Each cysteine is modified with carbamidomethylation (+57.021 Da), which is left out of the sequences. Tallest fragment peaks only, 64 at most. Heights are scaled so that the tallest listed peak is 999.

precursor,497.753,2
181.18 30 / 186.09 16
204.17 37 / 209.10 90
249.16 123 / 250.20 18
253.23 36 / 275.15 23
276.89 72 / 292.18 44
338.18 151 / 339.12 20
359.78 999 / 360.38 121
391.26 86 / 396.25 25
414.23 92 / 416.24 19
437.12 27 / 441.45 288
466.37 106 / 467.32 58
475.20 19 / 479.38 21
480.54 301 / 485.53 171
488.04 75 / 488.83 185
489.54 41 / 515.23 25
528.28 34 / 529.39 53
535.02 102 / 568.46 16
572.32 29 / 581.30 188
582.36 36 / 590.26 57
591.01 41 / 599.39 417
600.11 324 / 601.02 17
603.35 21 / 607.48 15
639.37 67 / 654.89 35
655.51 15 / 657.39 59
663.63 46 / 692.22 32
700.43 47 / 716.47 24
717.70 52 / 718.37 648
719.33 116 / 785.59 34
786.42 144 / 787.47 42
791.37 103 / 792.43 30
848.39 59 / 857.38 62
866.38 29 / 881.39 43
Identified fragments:
y2-H2O	186.09
y2	204.17
a2	249.16
y6++	359.78
b3-H2O	396.25
b3	414.23
y7++	441.45
y4	466.37
precursor-H2O++	488.83
b4	529.39
y5	581.30
y5 isotope	582.36
b5	692.22
y6-H2O	700.43
y6	718.37
y6 isotope	719.33
b6	791.37
b6 isotope	792.43
b7	848.39
y7	881.39
Top hit: LYHDYVGK (99%)
Intensity explained: 51%
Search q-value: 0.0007
From protein: Uncharacterized protein (OsJ_25347, B9FUI2)
Protein positions: 2298-2305
Species: Oryza sativa
Order not fixed by the main ion series: none

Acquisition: Organism: Oryza sativa. Sample details: material: undifferentiated cultured cells; extract: tryptic digest. Protein digestion was performed with trypsin. The mass spectrometer used for acquisition was LTQ Orbitrap. Fragment m/z values are accurate only to about 0.5.